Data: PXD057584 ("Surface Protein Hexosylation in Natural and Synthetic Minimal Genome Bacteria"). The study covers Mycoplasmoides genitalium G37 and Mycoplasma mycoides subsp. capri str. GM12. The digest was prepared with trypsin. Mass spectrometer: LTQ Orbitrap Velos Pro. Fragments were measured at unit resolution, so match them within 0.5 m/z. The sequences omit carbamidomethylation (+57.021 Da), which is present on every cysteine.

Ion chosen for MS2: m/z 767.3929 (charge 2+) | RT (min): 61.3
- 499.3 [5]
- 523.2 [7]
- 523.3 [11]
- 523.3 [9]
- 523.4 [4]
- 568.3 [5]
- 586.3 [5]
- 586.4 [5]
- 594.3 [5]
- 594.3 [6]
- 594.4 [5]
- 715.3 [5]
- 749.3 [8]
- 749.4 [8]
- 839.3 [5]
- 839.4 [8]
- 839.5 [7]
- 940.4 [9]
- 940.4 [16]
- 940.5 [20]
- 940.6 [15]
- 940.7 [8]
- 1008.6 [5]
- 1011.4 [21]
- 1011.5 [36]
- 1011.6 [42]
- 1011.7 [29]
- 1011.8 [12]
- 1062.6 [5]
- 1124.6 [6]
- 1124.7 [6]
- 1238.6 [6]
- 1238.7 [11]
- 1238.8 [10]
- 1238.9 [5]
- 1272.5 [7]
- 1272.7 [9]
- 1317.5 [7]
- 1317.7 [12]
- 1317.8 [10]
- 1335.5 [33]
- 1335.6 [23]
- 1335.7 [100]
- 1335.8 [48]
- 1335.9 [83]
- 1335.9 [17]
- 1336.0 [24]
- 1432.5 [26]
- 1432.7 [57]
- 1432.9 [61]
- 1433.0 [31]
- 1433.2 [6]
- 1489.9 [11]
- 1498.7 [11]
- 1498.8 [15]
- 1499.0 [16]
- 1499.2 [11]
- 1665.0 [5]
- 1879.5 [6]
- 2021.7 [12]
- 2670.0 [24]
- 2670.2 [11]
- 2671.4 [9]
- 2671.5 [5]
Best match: TPPNIATSEYLAEK
ID confidence: 99%
Modifications: none | Molecular formula: C68H108N16O24 | Monoisotopic mass: 1532.7722 Da | Error: -0.6 ppm | Backbone bonds with an ion: 7 of 13 | Order not shown by the fragments: S8-K14
Ion assignments: 839.4 = y7 | 940.5 = y8 | 1011.6 = y9 | 1124.6 = y10 | 1238.7 = y11 | 1335.7 = y12 | 1432.9 = y13 | 523.3 = b5 | 594.3 = b6 | 1317.7 = y12-H2O